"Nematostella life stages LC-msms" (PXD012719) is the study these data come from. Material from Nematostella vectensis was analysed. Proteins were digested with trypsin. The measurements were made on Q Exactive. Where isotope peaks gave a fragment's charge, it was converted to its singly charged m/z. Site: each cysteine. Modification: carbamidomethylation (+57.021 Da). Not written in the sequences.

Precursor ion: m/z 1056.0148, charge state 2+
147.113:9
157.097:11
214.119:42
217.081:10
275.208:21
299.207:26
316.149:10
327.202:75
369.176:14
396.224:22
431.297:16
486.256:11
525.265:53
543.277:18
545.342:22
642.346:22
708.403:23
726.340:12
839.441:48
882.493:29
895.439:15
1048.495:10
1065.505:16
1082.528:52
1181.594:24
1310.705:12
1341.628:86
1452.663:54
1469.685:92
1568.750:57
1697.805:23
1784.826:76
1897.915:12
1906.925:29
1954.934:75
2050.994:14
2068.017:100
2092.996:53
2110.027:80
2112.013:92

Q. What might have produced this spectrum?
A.
- [Carbamyl]-LGLSEVQCVQDMYNGVKK (strong)

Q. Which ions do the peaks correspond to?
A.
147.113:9 y1
157.097:11 b1
214.119:42 b2
217.081:10 internal SE
275.208:21 y2
299.207:26 a3
316.149:10 internal SEV
327.202:75 b3
369.176:14 unassigned
396.224:22 b4-H2O
431.297:16 y4
486.256:11 unassigned
525.265:53 b5-H2O
543.277:18 b5
545.342:22 y5
642.346:22 b6
708.403:23 y6
726.340:12 y12-H2O^2
839.441:48 y7
882.493:29 unassigned
895.439:15 unassigned
1048.495:10 unassigned
1065.505:16 y9-NH3
1082.528:52 y9
1181.594:24 y10
1310.705:12 unassigned
1341.628:86 y11
1452.663:54 y12-NH3
1469.685:92 y12
1568.750:57 y13
1697.805:23 y14
1784.826:76 y15
1897.915:12 y16
1906.925:29 unassigned
1954.934:75 y17
2050.994:14 unassigned
2068.017:100 unassigned
2092.996:53 unassigned
2110.027:80 unassigned
2112.013:92 unassigned